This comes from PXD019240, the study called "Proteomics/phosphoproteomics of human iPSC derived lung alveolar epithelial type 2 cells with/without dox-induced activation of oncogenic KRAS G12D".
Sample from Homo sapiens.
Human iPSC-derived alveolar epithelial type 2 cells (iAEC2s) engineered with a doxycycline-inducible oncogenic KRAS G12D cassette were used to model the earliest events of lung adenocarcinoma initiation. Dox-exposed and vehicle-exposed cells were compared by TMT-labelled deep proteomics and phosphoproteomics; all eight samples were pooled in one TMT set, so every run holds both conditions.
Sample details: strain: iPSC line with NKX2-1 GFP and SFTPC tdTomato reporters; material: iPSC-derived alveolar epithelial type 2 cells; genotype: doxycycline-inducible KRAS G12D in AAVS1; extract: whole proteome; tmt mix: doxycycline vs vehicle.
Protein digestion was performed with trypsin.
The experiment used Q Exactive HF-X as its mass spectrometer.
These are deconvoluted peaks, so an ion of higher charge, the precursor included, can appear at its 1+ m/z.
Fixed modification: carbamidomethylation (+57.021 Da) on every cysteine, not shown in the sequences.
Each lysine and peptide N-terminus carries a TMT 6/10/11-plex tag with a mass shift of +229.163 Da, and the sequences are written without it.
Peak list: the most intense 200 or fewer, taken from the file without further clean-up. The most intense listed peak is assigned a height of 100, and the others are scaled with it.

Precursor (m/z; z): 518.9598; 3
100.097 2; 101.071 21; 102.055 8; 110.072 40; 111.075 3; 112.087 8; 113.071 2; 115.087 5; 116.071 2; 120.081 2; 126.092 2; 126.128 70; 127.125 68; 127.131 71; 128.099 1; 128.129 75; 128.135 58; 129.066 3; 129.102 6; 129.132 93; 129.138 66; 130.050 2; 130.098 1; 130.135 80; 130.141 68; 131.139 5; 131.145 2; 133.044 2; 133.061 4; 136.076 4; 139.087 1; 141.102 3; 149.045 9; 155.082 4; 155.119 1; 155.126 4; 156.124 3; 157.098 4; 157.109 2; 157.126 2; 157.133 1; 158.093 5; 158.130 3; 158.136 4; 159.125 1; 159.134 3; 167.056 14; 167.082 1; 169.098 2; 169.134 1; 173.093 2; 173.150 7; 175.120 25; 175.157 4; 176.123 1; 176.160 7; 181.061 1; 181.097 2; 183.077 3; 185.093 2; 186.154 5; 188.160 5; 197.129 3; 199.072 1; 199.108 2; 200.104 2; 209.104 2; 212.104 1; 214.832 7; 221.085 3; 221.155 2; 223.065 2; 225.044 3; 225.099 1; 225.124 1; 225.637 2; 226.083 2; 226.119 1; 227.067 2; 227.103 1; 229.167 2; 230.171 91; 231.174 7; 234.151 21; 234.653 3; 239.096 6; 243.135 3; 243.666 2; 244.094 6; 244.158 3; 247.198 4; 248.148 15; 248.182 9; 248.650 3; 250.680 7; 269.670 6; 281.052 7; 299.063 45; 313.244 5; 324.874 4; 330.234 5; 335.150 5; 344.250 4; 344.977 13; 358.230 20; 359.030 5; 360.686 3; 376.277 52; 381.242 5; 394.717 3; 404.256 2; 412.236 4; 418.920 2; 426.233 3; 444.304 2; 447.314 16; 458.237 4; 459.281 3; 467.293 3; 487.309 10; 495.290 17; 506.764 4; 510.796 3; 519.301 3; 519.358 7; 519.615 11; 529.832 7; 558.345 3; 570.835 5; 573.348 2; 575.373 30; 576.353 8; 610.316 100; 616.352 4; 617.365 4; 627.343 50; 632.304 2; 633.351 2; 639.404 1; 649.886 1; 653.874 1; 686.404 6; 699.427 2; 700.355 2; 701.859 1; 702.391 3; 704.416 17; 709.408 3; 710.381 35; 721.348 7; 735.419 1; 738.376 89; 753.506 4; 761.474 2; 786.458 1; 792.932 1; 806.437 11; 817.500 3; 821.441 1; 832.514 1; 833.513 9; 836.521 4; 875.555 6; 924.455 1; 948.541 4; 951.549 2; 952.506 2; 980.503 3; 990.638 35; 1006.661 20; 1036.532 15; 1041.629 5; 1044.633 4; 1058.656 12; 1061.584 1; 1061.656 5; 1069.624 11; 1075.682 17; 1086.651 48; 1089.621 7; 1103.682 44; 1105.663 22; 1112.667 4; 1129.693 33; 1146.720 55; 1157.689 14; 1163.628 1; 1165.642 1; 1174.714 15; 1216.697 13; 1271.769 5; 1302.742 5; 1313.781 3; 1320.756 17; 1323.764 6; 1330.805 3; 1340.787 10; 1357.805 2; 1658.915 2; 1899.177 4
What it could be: {"QHDQLEAQK": "99%"}
Mods: only the fixed ones | Chemical formula: C61[13C]8H113N17[15N]2O21 | Theoretical neutral mass: 1553.8567 Da | Mass error: +0.5 ppm | Matched intensity: 55% | Bonds covered: 7 of 8 | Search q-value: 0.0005 | Protein match: Nucleobindin-2 (NUCB2, P80303) | Taxon: Homo sapiens | Precursor neutral mass: 1553.858 Da | Order taken from the database: A7-Q8
What each peak is: [(101.07, "imm. Q"), (102.06, "imm. E"), (110.07, "imm. H"), (111.08, "imm. H M+1"), (126.13, "reporter ion"), (127.13, "reporter ion"), (127.13, "reporter ion"), (128.13, "reporter ion"), (128.14, "reporter ion"), (129.13, "reporter ion"), (129.14, "reporter ion"), (130.14, "reporter ion"), (130.14, "reporter ion"), (131.14, "reporter ion"), (131.15, "reporter ion"), (230.17, "tag ion"), (231.17, "tag ion M+1"), (244.16, "y2-NH3++"), (248.15, "b2++"), (248.65, "b2++ M+1"), (330.23, "a1"), (358.23, "b1"), (360.69, "b4-H2O++"), (376.28, "y1"), (426.23, "b5++"), (467.29, "a2"), (487.31, "y2-NH3"), (495.29, "b2"), (558.35, "y3-NH3"), (575.37, "y3"), (610.32, "b3"), (686.40, "y4-H2O"), (704.42, "y4"), (710.38, "a4"), (721.35, "b4-NH3"), (738.38, "b4"), (817.50, "y5"), (952.51, "a6"), (980.50, "b6")]